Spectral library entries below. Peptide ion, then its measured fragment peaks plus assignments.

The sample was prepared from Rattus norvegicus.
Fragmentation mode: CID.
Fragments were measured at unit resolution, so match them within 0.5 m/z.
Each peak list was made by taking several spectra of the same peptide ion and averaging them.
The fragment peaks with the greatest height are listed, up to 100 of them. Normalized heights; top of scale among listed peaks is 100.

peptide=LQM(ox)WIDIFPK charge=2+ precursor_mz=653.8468
197.30/2|225.20/4 <b2-NH3>|226.30/1|242.20/13 <b2>|244.20/7 <y2>|245.60/1|288.30/2|304.30/2|371.30/2|389.30/12 <b3>|
390.70/3|391.30/21 <y3>|392.40/3 <y3 isotope>|402.40/2|414.30/3|433.20/2|439.30/1|500.40/2|504.50/8 <y4>|505.40/3 <y4 isotope>|
513.30/1|518.30/3|530.30/10|531.50/2|533.50/10 <y8²⁺>|534.50/1|547.20/1|548.90/1|558.20/2 <b4-NH3>|564.40/3|
575.20/4 <b4>|576.30/2 <b4 isotope>|577.30/2|588.50/4|597.70/23 <y9²⁺>|598.40/5|602.30/4 <y5-NH3>|607.40/1|618.00/1|619.40/12 <y5>|
620.40/4 <y5 isotope>|622.00/7|624.20/1|625.00/1|626.40/1|631.40/2|634.60/1|636.30/20|637.00/20|644.10/3|
645.20/10|646.10/11|659.40/4|660.20/1|671.30/1|688.20/7 <b5>|689.30/2 <b5 isotope>|726.40/2|732.40/4 <y6>|733.50/1 <y6 isotope>|
758.50/1|778.40/3|783.30/5|784.60/1|785.60/1|786.20/2|790.40/17|791.40/3|803.20/10 <b6>|804.30/3 <b6 isotope>|
852.40/2|888.20/1|894.50/2|898.30/2|900.20/2|901.40/2|916.30/18 <b7>|917.30/6 <b7 isotope>|918.40/15 <y7>|919.40/26|
920.40/6|999.50/1|1001.30/2|1002.30/1|1009.40/2|1010.30/1|1020.40/1|1045.30/1|1046.10/2|1063.30/14 <b8>|
1064.60/10|1065.40/40 <y8>|1066.40/100|1067.40/27|1133.40/4|1160.60/1
How sure: 0.99

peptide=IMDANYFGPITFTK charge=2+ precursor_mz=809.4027
360.30/3 <b3>|395.30/11 <y3>|431.20/4 <b4>|446.40/4|489.40/3|496.30/23 <y4>|497.30/6 <y4 isotope>|528.10/12|529.30/3|545.30/7 <b5>|
577.20/4|589.40/6|644.30/4|663.30/4|673.30/4|675.40/7|678.10/4|678.80/3|680.50/3|688.10/3|
690.40/12 <b6-H2O>|691.20/28 <b6-NH3>|692.20/7 <b6-NH3 isotope>|706.50/22 <y6>|707.70/10|708.40/25 <b6>|709.30/6 <b6 isotope>|723.30/4|724.40/4|726.60/3|
743.70/6|745.30/5|747.50/3|748.40/3|752.30/3|753.20/3|757.20/4|763.50/75 <y7>|764.50/23 <y7 isotope>|765.50/5|
773.30/6|774.10/7|782.40/3|787.20/10|788.20/7|790.20/12|791.40/21|792.20/25|793.40/3|799.20/23|
800.00/28|801.00/34|801.70/9|820.30/4|837.60/5|838.20/23|839.20/7|855.40/15 <b7>|856.50/5 <b7 isotope>|874.40/6|
895.40/11 <b8-NH3>|896.40/3 <b8-NH3 isotope>|910.50/100 <y8>|911.60/32 <y8 isotope>|912.40/9|929.20/8|943.40/3|962.50/3|975.60/9|1012.40/3|
1030.30/4|1032.40/4|1073.50/27 <y9>|1074.50/13 <y9 isotope>|1075.50/7|1104.50/8 <b10-H2O>|1105.40/8|1106.50/5|1122.40/11|1123.40/5|
1187.60/22 <y10>|1188.60/10 <y10 isotope>|1205.50/7 <b11-H2O>|1206.50/4|1223.50/7|1224.60/3|1226.50/7|1258.60/9 <y11>|1259.80/4|1276.60/4|
1297.50/4|1352.50/3|1353.50/3|1370.60/3 <b12>|1373.70/20 <y12>|1374.70/7 <y12 isotope>|1428.60/4|1454.60/4 <b13-NH3>|1471.50/5|1472.40/5
How sure: 0.99

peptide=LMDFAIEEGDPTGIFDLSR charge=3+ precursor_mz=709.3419
262.20/6 <y2>|375.20/8 <y3>|413.20/6|490.30/22 <y4>|491.30/6 <y4 isotope>|494.40/19|502.40/10|503.50/49 <y9²⁺>|504.00/9|552.10/9|
560.60/9 <y10²⁺>|570.20/7|578.20/16 <b5>|579.30/5 <b5 isotope>|580.40/28 <y11-H2O²⁺>|587.10/8|589.40/33 <y11²⁺>|590.00/6|595.90/48|635.80/7|
637.40/87 <y5>|638.40/21 <y5 isotope>|643.60/8|645.00/30 <y12-H2O²⁺>|646.40/5|650.20/5|651.30/5|652.20/6|654.00/75 <y12²⁺>|655.60/6|
660.20/8|670.30/6|673.30/6 <b6-H2O>|674.40/9|675.80/6|679.80/9 <b13-H2O²⁺>|682.40/6|688.50/8|688.90/13 <b13²⁺>|689.50/7|
691.30/100 <b6>|692.30/31 <b6 isotope>|693.40/8|694.60/7|696.50/7|697.60/40|698.40/6|699.30/12|700.20/22|718.60/8 <y13²⁺>|
736.50/8 <b14-H2O²⁺>|745.40/29 <b14²⁺>|746.40/8|750.50/10 <y6>|751.40/5 <y6 isotope>|766.10/30|771.40/10|775.00/19 <y14²⁺>|792.30/6|799.40/13|
800.20/14|801.60/18|802.40/8|807.40/23 <y7>|808.50/7 <y7 isotope>|810.70/8|813.30/9|818.60/7|820.20/57 <b7>|821.30/15 <b7 isotope>|
832.50/8|846.40/12|875.20/10|876.00/5|877.30/8|878.50/6|884.30/7|904.20/11|904.80/5|908.60/6 <y8>|
916.50/7|918.40/7|923.50/7|932.70/39 <b17²⁺ or y17-H2O²⁺>|933.40/22|941.40/8|941.90/15 <y17²⁺>|949.30/22 <b8>|950.30/9 <b8 isotope>|970.60/12|
976.50/14 <b18²⁺>|987.50/13|988.50/7|1005.50/21 <y9>|1006.50/15|1120.10/5|1121.30/25 <b10>|1122.30/11 <b10 isotope>|1376.40/11 <b13>|1377.50/6 <b13 isotope>
How sure: 0.99

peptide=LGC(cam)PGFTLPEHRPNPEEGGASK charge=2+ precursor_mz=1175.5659
419.30/8|548.30/7 <y6>|715.40/6|774.40/15 <y8>|775.40/5 <y8 isotope>|828.40/19 <b8-H2O>|829.30/9 <b8-H2O isotope>|846.30/10 <b8>|860.30/7|894.20/5|
934.00/5|937.70/6|946.70/15|947.40/5|966.70/15|967.50/11|985.40/26 <y10>|986.40/13 <y10 isotope>|1001.70/29|1002.70/12|
1010.80/83 <y19²⁺>|1011.60/31|1014.80/5|1023.80/7|1024.30/6|1036.60/5|1045.50/8|1050.40/6|1054.50/7 <b10-H2O>|1055.50/5 <b10-H2O isotope>|
1058.90/20 <b20²⁺>|1059.80/24|1072.40/13 <b10>|1073.50/9 <b10 isotope>|1081.40/9|1082.30/15|1082.70/9|1086.60/6|1090.80/21|1091.70/9|
1093.70/17|1094.50/11|1102.70/38 <b21²⁺>|1103.60/16|1111.80/63|1112.70/24|1119.20/7|1121.30/9|1122.40/8|1123.30/9|
1130.30/5|1141.50/20 <y11>|1142.50/11 <y11 isotope>|1143.50/7|1144.70/6|1146.30/7|1148.60/6|1149.20/6|1150.50/9|1151.60/5|
1153.70/9|1154.70/7|1156.50/9|1157.80/40|1158.70/24|1159.30/7|1209.50/10 <b11>|1210.50/5 <b11 isotope>|1260.50/6 <y12-H2O>|1261.60/6|
1278.50/58 <y12>|1279.60/35 <y12 isotope>|1280.60/12|1365.60/22 <b12>|1366.60/15 <b12 isotope>|1367.60/7|1376.50/16|1377.60/10|1486.60/19 <y14-H2O>|1487.60/17|
1488.60/8|1504.60/100 <y14>|1505.60/78 <y14 isotope>|1506.60/29|1507.70/6|1576.70/15 <b14>|1577.70/15 <b14 isotope>|1578.70/7|1617.70/16 <y15>|1618.70/14 <y15 isotope>|
1619.70/6|1718.70/13 <y16>|1719.80/11 <y16 isotope>|1720.80/5|1802.70/12 <b16>|1803.80/11 <b16 isotope>|1804.80/6|1931.80/17 <b17>|1932.80/16 <b17 isotope>|1933.90/9
How sure: 0.99

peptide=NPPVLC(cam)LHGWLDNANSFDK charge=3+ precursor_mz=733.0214
378.80/3|391.20/1|504.30/2|546.30/2|550.10/1|565.30/1|579.30/2|588.00/2|606.20/1|606.70/1|
610.40/2|614.50/2|635.90/3|642.20/1|644.20/1|644.90/2|652.00/1|655.30/1|657.20/2|659.50/1|
663.00/61 <y17³⁺>|664.00/2|665.10/5|672.30/2|673.80/1|676.40/1|678.70/1|681.20/2|682.60/1|683.80/2|
689.20/2|691.00/2|692.60/4|693.50/3|694.90/11|695.40/54 <y18³⁺>|697.00/5|698.00/2|699.30/2|702.20/6|
703.00/2|704.50/2|706.00/3|707.00/1|707.90/12|711.80/2|713.10/16|715.20/2|716.00/2|716.40/3|
720.30/10|722.00/100|723.30/2|756.40/25|757.30/5|759.10/2|780.30/1|785.80/2|795.30/3 <y7>|796.30/1 <y7 isotope>|
813.00/1|813.80/11|823.60/3|827.20/1|838.90/7 <y14²⁺>|839.60/4|843.40/3|869.60/2|895.60/14 <y15²⁺>|896.60/4|
899.50/2|905.40/1|910.30/7 <y8>|911.40/4 <y8 isotope>|912.30/1|920.40/5|921.20/2|945.20/13 <y16²⁺>|946.00/6|959.60/1|
960.60/2|967.80/1|969.30/3|970.00/3|976.50/1|983.40/1|984.80/2|985.60/2|993.80/87 <y17²⁺>|995.10/4|
1006.10/6|1014.70/24|1017.60/2|1023.40/4 <y9>|1024.40/2 <y9 isotope>|1026.50/2|1042.40/1|1070.50/1|1266.50/3 <y11>|1442.50/2
How sure: 0.99

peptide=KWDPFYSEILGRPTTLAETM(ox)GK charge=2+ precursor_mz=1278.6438
430.40/2 <b3>|1000.70/3|1010.80/1|1023.30/2|1032.00/32|1032.80/8|1046.60/2|1053.70/2|1055.30/4 <y19-H2O²⁺>|1055.80/2|
1064.00/43 <y19²⁺>|1064.70/28 <y10>|1085.70/1|1089.70/3|1103.80/2|1104.20/1|1112.60/1|1121.80/4 <y20²⁺>|1145.10/2|1145.80/1|
1149.60/2|1166.50/2|1173.80/1|1177.40/2|1182.90/10|1183.60/1|1195.70/1|1203.60/1|1204.90/1|1205.90/4|
1207.20/2|1213.60/7|1214.60/14 <y21²⁺>|1215.70/5|1216.40/1|1220.60/2|1221.50/2|1225.10/2|1234.40/1|1237.60/9|
1238.30/14|1245.30/1|1246.60/47|1246.90/100|1248.40/2|1249.50/1|1250.30/2|1253.60/2|1255.00/1|1256.20/3|
1257.30/3|1257.60/2|1258.40/2|1259.50/2 <y12-H2O>|1260.70/5 <y12-NH3>|1261.80/4|1262.70/2|1263.60/1|1264.50/2|1390.60/2 <y13>|
1492.70/4 <b12>|1493.60/3 <b12 isotope>|1503.60/1|1504.70/1|1675.70/2|1676.80/1|1719.80/2|1904.90/1|1976.10/1|1998.90/1
How sure: 0.99